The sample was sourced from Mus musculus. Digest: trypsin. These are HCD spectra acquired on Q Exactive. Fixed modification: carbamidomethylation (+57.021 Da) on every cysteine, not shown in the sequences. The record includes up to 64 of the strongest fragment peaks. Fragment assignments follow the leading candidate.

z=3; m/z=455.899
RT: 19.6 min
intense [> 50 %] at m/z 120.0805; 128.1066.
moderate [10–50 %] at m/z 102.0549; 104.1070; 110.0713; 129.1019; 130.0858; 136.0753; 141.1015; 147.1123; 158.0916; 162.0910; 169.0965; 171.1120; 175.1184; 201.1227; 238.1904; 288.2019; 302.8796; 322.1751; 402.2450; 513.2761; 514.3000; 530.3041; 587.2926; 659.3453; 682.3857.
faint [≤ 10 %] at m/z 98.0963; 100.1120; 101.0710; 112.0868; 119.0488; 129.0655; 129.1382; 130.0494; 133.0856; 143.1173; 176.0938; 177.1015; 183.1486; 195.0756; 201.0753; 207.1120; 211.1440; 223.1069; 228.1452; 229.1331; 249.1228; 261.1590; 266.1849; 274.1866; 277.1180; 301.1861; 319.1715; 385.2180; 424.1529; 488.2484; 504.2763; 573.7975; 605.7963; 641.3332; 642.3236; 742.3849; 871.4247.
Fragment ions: {"y1 +R": 175.1184, "y2 +L": 288.2019, "y3 +N": 402.2450, "y4 +Q": 530.3041, "y5 +E": 659.3453, "y9++": 605.7963, "y1-NH3": 158.0916, "y3-NH3": 385.2180, "y4-NH3": 513.2761, "y5-H2O": 641.3332, "y5-NH3": 642.3236, "y6-CH4SO": 742.3849, "y7-CH4SO": 871.4247, "y9-CH4SO++": 573.7975, "b2-H2O": 266.1849, "a1": 128.1066, "internal FE-CO": 249.1228, "internal FE": 277.1180, "internal FEM(ox)": 424.1529, "immonium Q": 101.0710, "immonium E": 102.0549, "immonium R-NH3": 112.0868, "immonium F": 120.0805}
Best candidate: (ac)-IKFEM(ox)EQNLR
Certainty: good
Other candidates: none found
Modifications: acetylation on the N-terminus and oxidation on M5
Monoisotopic mass: 1364.6758 Da
Share of listed intensity explained: 50%
Organism: Homo sapiens
Residues the ladder does not order: K2-M5